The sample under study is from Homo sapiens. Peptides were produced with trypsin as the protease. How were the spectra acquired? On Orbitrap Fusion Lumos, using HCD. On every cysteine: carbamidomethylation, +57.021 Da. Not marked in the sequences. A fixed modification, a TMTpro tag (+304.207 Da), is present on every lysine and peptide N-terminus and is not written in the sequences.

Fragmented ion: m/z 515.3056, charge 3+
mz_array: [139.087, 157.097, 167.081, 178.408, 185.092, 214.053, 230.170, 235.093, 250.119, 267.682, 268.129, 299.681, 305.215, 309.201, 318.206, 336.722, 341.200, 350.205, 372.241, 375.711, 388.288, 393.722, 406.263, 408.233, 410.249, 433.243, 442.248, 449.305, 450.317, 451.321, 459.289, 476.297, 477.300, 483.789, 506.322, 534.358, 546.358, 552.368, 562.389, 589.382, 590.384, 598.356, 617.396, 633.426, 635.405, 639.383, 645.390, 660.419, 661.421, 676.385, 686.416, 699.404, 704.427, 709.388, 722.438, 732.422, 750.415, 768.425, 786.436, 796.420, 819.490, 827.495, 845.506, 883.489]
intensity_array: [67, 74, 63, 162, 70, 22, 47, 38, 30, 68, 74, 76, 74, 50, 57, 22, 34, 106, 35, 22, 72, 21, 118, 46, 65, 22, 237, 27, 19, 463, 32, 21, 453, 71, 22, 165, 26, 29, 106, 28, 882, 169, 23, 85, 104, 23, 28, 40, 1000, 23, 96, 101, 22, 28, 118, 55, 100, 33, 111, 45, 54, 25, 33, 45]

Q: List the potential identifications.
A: TALAPSTM(+15.99)K [0.99]

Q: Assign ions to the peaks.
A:
451.321: y1
598.356: y2
299.681: y2(2+)
699.404: y3
350.205: y3(2+)
786.436: y4
393.722: y4(2+)
883.489: y5
442.248: y5(2+)
406.263: b1
477.300: b2
590.384: b3
661.421: b4
845.506: b6
534.358: y2-CH4SO
267.682: y2-CH4SO(2+)
635.405: y3-CH4SO
318.206: y3-CH4SO(2+)
341.200: y3-H2O(2+)
722.438: y4-CH4SO
768.425: y4-H2O
819.490: y5-CH4SO
410.249: y5-CH4SO(2+)
433.243: y5-H2O(2+)
459.289: b2-H2O
827.495: b6-H2O
449.305: a2
562.389: a3
633.426: a4
157.097: PS-CO internal
167.081: PS-H2O internal
185.092: PS internal
305.215: intact tag

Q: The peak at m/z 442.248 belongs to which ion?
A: The ion y5(2+) accounts for m/z 442.248: the last 5 residues (PSTMK), charge 2+.

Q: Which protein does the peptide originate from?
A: Actin, cytoplasmic 2 (ACTG1, P63261), residues 318 to 326; it is shared, with other genes numbering 5.

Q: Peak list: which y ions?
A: y1, y2, y3, y4 and y5.

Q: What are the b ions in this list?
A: b1, b2, b3, b4 and b6.